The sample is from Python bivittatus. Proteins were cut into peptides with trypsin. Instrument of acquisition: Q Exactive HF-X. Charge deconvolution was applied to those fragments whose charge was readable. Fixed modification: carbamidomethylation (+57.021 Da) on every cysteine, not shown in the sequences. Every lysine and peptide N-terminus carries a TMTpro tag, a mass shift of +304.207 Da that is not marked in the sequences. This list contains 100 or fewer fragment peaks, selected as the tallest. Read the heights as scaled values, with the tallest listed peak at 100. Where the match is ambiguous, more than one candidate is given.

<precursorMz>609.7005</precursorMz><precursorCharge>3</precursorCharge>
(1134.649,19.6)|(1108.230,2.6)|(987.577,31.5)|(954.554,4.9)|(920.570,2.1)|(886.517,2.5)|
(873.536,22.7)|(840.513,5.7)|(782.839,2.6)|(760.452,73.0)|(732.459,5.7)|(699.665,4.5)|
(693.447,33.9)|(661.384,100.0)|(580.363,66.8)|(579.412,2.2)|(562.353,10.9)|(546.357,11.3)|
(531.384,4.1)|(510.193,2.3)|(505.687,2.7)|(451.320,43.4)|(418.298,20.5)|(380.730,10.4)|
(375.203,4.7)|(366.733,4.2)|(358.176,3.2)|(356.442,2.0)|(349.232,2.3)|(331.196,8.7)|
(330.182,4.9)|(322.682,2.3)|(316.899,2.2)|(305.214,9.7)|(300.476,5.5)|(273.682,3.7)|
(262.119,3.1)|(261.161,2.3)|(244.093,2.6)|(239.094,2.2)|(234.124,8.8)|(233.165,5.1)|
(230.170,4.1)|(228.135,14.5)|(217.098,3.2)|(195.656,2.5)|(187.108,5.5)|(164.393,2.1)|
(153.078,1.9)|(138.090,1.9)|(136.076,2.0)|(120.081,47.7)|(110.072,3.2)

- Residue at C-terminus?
  The residue is lysine (K).

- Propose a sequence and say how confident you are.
  LQDVLNFLEK (confidence 0.99)

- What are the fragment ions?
  120.081 -> immonium F | 228.135 -> internal-LN | 233.165 -> internal-FL-CO | 234.124 -> internal-NF-CO | 244.093 -> internal-QD | 261.161 -> internal-FL | 262.119 -> internal-NF | 305.214 -> intact tag | 375.203 -> internal-LNF | 418.298 -> b1 | 451.320 -> y1 | 546.357 -> b2 | 562.353 -> y2-H2O | 580.363 -> y2 | 661.384 -> b3 | 693.447 -> y3 | 732.459 -> a4 | 760.452 -> b4 | 840.513 -> y4 | 873.536 -> b5 | 954.554 -> y5 | 987.577 -> b6 | 1134.649 -> b7

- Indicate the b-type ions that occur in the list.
  b1, b2, b3, b4, b5, b6 and b7.

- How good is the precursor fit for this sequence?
  Error -0.1 ppm vs. calculated m/z 609.7006.